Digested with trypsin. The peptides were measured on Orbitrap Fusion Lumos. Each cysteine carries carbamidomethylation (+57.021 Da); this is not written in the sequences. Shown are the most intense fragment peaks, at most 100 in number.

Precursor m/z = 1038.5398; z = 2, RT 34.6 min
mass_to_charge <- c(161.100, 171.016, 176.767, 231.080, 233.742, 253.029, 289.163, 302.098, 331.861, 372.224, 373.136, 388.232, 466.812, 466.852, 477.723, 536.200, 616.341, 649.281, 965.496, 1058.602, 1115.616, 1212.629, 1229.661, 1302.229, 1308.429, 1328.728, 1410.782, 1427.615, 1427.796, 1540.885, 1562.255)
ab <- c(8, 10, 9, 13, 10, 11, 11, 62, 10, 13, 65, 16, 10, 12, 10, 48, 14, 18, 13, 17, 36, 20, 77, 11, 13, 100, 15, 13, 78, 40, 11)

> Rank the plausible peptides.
{"DDAAYIVVNGSNKIEVVNR": 0.99}

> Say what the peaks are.
  289.163 y2
  388.232 y3
  616.341 y5
  1058.602 y9
  1115.616 y10
  1229.661 y11
  1328.728 y12
  1427.796 y13
  1540.885 y14
  302.098 b3
  373.136 b4
  536.200 b5
  649.281 b6
  1212.629 y11-17
  1410.782 y13-17